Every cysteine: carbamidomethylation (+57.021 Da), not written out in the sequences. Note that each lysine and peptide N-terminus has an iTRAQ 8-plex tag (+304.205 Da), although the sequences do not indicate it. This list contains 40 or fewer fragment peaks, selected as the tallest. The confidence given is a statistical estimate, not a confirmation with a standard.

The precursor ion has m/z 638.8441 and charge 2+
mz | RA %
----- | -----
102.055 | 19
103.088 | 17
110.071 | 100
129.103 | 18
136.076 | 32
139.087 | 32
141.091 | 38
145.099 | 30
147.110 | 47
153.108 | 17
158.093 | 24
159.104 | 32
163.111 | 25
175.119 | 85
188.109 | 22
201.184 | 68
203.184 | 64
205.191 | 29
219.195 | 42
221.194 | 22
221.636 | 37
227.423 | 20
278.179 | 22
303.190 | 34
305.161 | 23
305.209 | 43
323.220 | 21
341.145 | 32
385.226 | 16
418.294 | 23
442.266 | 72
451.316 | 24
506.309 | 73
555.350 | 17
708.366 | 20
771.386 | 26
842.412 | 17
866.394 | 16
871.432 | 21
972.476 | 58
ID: TYSDALFR, confident, 99%
Mods: only the fixed ones | Monoisotopic mass: 1275.6766 Da | Share of listed intensity explained: 23% | Bond coverage: 5 of 7 | Protein match: Claudin domain-containing protein 1 (CLDND1, A0A452EYS9) | Residues the ladder does not order: S3-D4, L6-F7
Fragment matches: {"175.119": "y1+", "506.309": "y4+", "136.076": "immonium Y", "771.386": "b4+", "158.093": "y1-NH3+", "305.161": "y2-NH3+", "871.432": "y7+", "708.366": "y6+", "842.412": "b5+"}

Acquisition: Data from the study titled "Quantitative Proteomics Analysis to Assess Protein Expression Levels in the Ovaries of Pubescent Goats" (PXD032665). The sample derives from Capra hircus. The sample: strain: Anhui white goat; material: ovary; itraq mix: prepubertal and pubertal ovaries. The enzyme used for digestion was trypsin. Measured on Q Exactive HF.